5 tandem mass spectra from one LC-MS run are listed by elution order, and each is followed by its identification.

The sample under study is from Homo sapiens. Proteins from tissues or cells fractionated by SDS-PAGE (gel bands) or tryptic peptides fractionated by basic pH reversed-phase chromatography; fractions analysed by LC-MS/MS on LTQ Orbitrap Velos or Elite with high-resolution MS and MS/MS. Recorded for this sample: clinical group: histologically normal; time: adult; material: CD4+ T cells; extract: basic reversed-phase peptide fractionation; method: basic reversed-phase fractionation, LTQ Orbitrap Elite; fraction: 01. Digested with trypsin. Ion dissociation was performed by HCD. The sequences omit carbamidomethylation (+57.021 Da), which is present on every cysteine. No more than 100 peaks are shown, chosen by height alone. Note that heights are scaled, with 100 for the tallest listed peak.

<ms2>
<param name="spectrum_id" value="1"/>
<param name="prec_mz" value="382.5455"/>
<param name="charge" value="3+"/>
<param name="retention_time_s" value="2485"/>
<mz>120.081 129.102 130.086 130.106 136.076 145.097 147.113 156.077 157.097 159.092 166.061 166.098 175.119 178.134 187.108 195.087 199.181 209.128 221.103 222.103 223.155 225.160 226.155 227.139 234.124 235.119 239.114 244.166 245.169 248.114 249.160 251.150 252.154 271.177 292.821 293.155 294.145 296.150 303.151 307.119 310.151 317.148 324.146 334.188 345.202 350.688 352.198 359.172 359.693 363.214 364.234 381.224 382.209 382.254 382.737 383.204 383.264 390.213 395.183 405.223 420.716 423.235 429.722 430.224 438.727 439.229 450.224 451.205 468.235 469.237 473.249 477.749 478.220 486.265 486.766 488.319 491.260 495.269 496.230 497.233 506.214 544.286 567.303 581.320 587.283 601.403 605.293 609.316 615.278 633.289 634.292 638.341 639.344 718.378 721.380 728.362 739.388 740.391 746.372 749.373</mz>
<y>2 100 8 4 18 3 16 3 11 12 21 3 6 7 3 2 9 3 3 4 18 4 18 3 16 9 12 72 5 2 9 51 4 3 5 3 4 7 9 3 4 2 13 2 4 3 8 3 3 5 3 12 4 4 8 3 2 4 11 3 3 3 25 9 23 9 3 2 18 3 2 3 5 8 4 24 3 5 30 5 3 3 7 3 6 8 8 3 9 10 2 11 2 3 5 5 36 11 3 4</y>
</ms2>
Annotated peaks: 147.113 y1, 244.166 y2, 567.303 y4, 638.341 y5, 739.388 y6, 438.727 y7^2, 292.821 y7^3, 495.269 y8^2, 157.097 b1, 130.086 y1-NH3, 226.155 y2-H2O, 227.139 y2-NH3, 363.214 y3-H2O, 721.380 y6-H2O, 429.722 y7-H2O^2, 486.265 y8-H2O^2, 491.260 b8-H2O^2, 129.102 a1, 221.103 HT-H2O internal, 223.155 LH-CO internal, 235.119 HP internal, 239.114 HT internal, 251.150 LH internal, 296.150 WH-CO internal, 310.151 HTA internal, 324.146 WH internal, 334.188 LHT-H2O internal, 352.198 LHT internal, 359.172 TAW internal, 395.183 AWH internal, 423.235 LHTA internal, 496.230 HTAW internal, 159.092 imm(W), 130.106 a1 M+1, 245.169 y2 M+1, 252.154 LH internal M+1, 293.155 y7^3 M+1, 430.224 y7-H2O^2 M+1, 439.229 y7^2 M+1, 486.766 y8-H2O^2 M+1, 497.233 HTAW internal M+1, 639.344 y5 M+1, 740.391 y6 M+1
Proposed sequence: [Carbamyl]-ILHTAWHPK, 99%
Organism: Homo sapiens

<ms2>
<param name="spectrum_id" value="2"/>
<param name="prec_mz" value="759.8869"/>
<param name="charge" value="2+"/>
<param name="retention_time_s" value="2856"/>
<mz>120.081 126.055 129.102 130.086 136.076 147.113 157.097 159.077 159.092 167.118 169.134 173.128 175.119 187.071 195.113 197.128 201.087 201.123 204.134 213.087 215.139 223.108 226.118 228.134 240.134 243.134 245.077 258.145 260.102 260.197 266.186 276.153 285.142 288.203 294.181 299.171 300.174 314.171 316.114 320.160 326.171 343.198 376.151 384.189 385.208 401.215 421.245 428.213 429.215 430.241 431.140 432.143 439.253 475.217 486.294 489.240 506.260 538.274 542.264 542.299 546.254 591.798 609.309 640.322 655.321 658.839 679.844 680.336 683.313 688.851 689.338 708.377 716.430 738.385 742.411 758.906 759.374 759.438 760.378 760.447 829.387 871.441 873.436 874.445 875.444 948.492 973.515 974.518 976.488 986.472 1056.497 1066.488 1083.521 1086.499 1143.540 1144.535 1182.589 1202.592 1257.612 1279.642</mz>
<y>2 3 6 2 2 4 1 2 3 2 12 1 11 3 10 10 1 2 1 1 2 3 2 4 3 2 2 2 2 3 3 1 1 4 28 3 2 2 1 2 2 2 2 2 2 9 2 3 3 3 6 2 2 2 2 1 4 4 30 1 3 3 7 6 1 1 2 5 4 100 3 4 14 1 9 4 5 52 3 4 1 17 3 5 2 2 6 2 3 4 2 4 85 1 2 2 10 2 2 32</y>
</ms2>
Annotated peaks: 175.119 y1, 401.215 y3, 538.274 y4, 609.309 y5, 708.377 y6, 871.441 y7, 986.472 y8, 1083.521 y9, 542.264 y9^2, 1182.589 y10, 591.798 y10^2, 1279.642 y11, 640.322 y11^2, 688.851 y12^2, 240.134 b2, 384.189 y3-NH3, 1066.488 y9-NH3, 679.844 y12-H2O^2, 680.336 y12-NH3^2, 167.118 PP-CO internal, 169.134 PV-CO internal, 195.113 PP internal, 197.128 PV internal, 213.087 PD internal, 294.181 PPV internal, 376.151 PDY internal, 475.217 VPDY internal, 506.260 PPVPD internal, 546.254 PDYVA internal, 683.313 PDYVAH internal, 136.076 imm(Y)
Proposed sequence: [Carbamyl]-VPPVPDYVAHPER, 99%
Organism: Homo sapiens

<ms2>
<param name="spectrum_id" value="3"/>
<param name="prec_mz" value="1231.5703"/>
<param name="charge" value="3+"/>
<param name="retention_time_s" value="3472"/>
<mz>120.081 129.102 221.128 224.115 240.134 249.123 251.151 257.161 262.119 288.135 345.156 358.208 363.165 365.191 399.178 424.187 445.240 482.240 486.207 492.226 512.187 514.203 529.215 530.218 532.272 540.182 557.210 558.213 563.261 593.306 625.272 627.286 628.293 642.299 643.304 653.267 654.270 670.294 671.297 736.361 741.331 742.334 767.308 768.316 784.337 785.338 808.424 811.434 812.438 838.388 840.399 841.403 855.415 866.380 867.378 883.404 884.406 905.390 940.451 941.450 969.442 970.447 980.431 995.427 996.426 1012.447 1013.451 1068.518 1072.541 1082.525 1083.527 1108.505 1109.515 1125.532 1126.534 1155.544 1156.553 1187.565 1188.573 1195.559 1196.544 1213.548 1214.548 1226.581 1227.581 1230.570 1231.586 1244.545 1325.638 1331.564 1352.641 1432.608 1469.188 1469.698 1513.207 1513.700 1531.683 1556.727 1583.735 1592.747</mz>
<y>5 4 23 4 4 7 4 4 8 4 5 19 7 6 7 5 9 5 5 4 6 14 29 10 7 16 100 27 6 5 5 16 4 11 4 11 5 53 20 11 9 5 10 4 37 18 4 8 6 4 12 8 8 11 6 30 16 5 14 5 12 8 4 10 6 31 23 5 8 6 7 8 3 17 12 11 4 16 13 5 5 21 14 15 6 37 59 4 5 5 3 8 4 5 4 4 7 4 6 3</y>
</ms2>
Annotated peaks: 358.208 y3, 445.240 y4, 532.272 y5, 736.361 y7, 940.451 y9, 1068.518 y10, 1155.544 y11, 1226.581 y12, 1325.638 y13, 1583.735 y17, 1469.188 y30^2, 249.123 b2, 363.165 b4, 129.102 y1-H2O, 288.135 b3-H2O, 345.156 b4-H2O, 492.226 b5-H2O, 563.261 b6-H2O, 221.128 a2, 262.119 FGG internal, 120.081 imm(F), 941.450 y9 M+1, 1156.553 y11 M+1, 1227.581 y12 M+1, 1469.698 y30^2 M+1
Proposed sequence: TFGGFASSSFGEQKPTGTFSSGGGSVASQGFGFSSPNK via the M+1 peak, 90%
Organism: Homo sapiens

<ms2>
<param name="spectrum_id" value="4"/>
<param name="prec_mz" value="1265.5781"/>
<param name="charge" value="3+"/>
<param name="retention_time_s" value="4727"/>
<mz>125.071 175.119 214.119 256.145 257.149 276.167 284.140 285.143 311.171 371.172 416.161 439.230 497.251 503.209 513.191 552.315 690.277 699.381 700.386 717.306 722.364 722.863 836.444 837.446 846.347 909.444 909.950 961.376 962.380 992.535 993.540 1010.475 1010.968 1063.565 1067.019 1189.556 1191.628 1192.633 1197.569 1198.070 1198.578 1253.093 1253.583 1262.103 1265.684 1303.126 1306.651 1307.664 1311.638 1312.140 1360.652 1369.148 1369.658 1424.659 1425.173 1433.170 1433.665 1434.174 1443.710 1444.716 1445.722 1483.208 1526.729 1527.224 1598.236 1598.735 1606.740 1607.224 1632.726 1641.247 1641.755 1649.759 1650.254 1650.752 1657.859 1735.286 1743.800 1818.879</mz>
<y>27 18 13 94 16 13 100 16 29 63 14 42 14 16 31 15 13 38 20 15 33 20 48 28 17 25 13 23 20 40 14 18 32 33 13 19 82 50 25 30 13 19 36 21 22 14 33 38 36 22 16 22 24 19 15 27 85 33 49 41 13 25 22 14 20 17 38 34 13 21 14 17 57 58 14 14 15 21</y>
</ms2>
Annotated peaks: 175.119 y1, 276.167 y2, 439.230 y3, 552.315 y4, 699.381 y5, 836.444 y6, 992.535 y8, 1063.565 y9, 1191.628 y11, 1306.651 y12, 1443.710 y13, 722.364 y13^2, 1657.859 y15, 909.444 y16^2, 1010.475 y18^2, 1067.019 y19^2, 1197.569 y21^2, 1433.170 y25^2, 1649.759 y29^2, 214.119 b2, 311.171 b3, 497.251 b4, 1253.093 y22-NH3^2, 1424.659 y25-NH3^2, 1641.247 y29-NH3^2, 256.145 PW-CO internal, 284.140 PW internal, 371.172 PWS internal, 717.306 PWSCSV internal, 257.149 PW-CO internal M+1, 285.143 PW internal M+1, 700.386 y5 M+1, 722.863 y13^2 M+1, 837.446 y6 M+1, 909.950 y16^2 M+1, 993.540 y8 M+1, 1010.968 y18^2 M+1, 1192.633 y11 M+1, 1198.070 y21^2 M+1, 1198.578 y21^2 M+2, 1307.664 y12 M+1, 1425.173 y25-NH3^2 M+1, 1433.665 y25^2 M+1, 1434.174 y25^2 M+2, 1444.716 y13 M+1, 1445.722 y13 M+2, 1641.755 y29-NH3^2 M+1, 1650.254 y29^2 M+1, 1650.752 y29^2 M+2
Proposed sequence: [Carbamyl]-GLPWSCSVEDVQNFLSDCTIHDGAAGVHFIYTR, 99%
Organism: Homo sapiens

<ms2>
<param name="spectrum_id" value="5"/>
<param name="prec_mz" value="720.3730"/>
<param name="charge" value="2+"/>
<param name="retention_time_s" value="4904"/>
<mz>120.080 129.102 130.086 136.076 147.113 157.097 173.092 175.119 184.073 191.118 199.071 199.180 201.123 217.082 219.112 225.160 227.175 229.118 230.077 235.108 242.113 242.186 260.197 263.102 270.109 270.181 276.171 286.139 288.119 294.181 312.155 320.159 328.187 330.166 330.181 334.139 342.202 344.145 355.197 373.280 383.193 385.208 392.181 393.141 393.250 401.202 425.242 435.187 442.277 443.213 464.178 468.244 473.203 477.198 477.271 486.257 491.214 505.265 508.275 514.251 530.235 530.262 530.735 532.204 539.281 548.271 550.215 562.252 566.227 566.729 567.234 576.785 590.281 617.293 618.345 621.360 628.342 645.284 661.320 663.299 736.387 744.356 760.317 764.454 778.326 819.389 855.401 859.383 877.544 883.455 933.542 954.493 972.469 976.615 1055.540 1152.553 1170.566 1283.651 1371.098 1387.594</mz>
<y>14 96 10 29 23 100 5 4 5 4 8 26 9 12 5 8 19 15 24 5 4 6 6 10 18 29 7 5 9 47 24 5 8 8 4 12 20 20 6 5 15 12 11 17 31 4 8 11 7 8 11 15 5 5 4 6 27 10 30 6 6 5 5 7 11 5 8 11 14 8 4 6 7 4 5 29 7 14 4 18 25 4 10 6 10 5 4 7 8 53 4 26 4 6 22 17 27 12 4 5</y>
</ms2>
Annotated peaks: 147.113 y1, 294.181 y2, 393.250 y3, 508.275 y4, 621.360 y5, 736.387 y6, 883.455 y7, 954.493 y8, 1055.540 y9, 1170.566 y10, 1283.651 y11, 157.097 b1, 270.181 b2, 385.208 b3, 486.257 b4, 819.389 b7, 130.086 y1-NH3, 276.171 y2-H2O, 1152.553 y10-H2O, 576.785 y10-H2O^2, 468.244 b4-H2O, 539.281 b5-H2O, 129.102 a1, 242.186 a2, 173.092 TA internal, 191.118 AF-CO internal, 199.071 DT-H2O internal, 201.123 LD-CO internal, 217.082 DT internal, 219.112 AF internal, 229.118 LD internal, 235.108 FD-CO internal, 263.102 FD internal, 270.109 DTA-H2O internal, 288.119 DTA internal, 312.155 LDT-H2O internal, 320.159 TAF internal, 328.187 LDV internal, 330.166 LDT internal, 334.139 AFD internal, 344.145 DLD internal, 401.202 LDTA internal, 435.187 DTAF internal, 443.213 DLDV internal, 491.214 FDLD internal, 120.080 imm(F)
Proposed sequence: [Carbamyl]-LLDTAFDLDVFK, 99%
Organism: Homo sapiens